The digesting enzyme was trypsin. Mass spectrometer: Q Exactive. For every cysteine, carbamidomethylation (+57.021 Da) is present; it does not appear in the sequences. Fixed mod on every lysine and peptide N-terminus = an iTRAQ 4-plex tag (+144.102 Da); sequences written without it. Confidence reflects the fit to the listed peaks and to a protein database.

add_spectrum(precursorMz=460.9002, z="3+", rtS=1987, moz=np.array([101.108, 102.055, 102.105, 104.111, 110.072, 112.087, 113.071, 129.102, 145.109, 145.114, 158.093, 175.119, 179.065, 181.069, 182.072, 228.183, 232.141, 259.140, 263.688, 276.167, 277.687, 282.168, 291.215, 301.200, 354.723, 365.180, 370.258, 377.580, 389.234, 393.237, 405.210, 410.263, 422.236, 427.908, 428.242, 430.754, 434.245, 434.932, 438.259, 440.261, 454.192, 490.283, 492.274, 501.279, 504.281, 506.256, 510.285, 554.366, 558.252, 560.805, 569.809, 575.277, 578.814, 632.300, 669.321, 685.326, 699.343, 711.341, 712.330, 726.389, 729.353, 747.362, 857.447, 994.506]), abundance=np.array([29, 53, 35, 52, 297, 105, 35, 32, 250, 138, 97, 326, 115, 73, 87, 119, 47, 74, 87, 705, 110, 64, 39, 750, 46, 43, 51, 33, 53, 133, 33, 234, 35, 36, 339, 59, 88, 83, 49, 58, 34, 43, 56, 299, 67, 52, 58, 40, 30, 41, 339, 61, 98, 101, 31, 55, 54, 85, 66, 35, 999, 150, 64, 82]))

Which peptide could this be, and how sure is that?
HKPGS[+79.9663]TETR
Reliability: very high

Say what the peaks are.
102.055 (immonium E), 110.072 (immonium H), 112.087 (immonium R-NH3), 145.109 (cleaved tag), 158.093 (y1-NH3), 175.119 (y1), 259.140 (y2-NH3), 276.167 (y2), 277.687 (b2 2+), 282.168 (b1), 354.723 (b4 2+), 365.180 (y7-H3PO4 2+), 370.258 (KP internal), 389.234 (b5-H3PO4 2+), 405.210 (y3), 428.242 (parent-H3PO4 3+), 501.279 (y8-H3PO4 2+), 504.281 (b7-H3PO4 2+), 506.256 (y4), 554.366 (b2), 575.277 (y5-H3PO4), 632.300 (y6-H3PO4), 729.353 (y7-H3PO4)

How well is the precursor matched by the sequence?
Since the calculated m/z is 460.9007, the error works out to -1.0 ppm.

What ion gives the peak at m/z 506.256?
mz=506.256; ion=y4; description=the last 4 residues (TETR), charge 1+

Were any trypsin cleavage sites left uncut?
No.

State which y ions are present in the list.
y1, y2, y3 and y4.